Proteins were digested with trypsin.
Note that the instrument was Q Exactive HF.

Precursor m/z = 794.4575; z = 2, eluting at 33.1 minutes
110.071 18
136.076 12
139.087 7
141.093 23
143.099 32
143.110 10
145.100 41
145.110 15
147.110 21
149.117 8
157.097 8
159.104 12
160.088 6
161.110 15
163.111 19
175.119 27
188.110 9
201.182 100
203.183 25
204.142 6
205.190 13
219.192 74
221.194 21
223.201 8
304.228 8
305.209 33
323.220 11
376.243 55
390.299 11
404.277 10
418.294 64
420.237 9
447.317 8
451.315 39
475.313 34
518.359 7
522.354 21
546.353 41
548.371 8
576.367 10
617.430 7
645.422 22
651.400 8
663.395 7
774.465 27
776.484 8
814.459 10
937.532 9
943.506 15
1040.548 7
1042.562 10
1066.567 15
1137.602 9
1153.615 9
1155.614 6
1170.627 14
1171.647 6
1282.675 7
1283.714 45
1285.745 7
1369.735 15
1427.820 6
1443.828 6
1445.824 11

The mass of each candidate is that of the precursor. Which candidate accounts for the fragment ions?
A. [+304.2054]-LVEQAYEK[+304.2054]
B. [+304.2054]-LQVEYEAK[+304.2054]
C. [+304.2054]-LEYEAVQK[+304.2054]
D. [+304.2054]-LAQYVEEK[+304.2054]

B, which is [+304.2054]-LQVEYEAK[+304.2054]. How many b and y ions does each candidate match? 6 for A, 14 for B, 4 for C and 4 for D.

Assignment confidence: very strong, 99%
Fragment annotation: 451.315 is y(1), 522.354 is y(2), 651.400 is y(3), 814.459 is y(4), 943.506 is y(5), 1042.562 is y(6), 1170.627 is y(7), 418.294 is b(1), 546.353 is b(2), 645.422 is b(3), 774.465 is b(4), 937.532 is b(5), 1066.567 is b(6), 1137.602 is b(7), 1153.615 is y(7)-NH3, 390.299 is a(1), 518.359 is a(2), 617.430 is a(3), 136.076 is imm. Y, 305.209 is whole tag